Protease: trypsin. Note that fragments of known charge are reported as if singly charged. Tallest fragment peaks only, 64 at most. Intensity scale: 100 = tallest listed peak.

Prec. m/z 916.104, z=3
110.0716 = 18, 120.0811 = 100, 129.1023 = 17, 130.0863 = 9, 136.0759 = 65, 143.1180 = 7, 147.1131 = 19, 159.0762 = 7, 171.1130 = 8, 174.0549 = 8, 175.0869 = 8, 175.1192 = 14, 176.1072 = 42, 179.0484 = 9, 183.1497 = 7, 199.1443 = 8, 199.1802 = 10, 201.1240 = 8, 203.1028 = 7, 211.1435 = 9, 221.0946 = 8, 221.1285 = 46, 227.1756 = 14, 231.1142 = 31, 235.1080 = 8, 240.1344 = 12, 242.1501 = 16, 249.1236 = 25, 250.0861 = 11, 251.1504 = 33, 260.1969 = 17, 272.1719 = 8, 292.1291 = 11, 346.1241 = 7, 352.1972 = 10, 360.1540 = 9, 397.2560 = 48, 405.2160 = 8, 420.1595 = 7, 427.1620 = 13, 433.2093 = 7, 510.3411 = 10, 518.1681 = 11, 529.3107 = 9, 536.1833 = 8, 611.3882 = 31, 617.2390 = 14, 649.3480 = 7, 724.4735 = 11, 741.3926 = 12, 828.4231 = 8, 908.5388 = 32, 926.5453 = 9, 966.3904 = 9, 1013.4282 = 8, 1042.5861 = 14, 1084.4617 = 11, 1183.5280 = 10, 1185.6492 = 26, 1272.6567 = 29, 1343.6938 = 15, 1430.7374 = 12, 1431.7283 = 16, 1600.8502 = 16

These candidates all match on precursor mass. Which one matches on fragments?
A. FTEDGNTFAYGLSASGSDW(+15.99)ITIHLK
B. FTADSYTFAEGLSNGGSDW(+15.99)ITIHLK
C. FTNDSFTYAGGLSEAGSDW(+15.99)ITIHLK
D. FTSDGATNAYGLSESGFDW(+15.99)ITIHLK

Option A: FTEDGNTFAYGLSASGSDW(+15.99)ITIHLK. The number of matched b and y ions is 12 for A, 9 for B, 9 for C and 8 for D.

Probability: 90%
Assignments: 147.11 y1, 260.20 y2, 397.26 y3, 510.34 y4, 611.39 y5, 724.47 y6, 926.55 y7, 1272.66 y11, 1343.69 y12, 1430.74 y13, 1600.85 y15, 249.12 b2, 129.10 y1-H2O, 130.09 y1-NH3, 908.54 y7-H2O, 231.11 b2-H2O, 360.15 b3-H2O, 966.39 b9-NH3, 221.13 a2, 143.12 int(GL-CO), 159.08 int(SA), 171.11 int(GL), 201.12 int(LS), 221.09 int(YG), 235.11 int(AY), 251.15 int(IH), 292.13 int(AYG), 346.12 int(TED), 352.20 int(TIH), 405.22 int(AYGL), 110.07 Imm-H, 120.08 Imm-F, 136.08 Imm-Y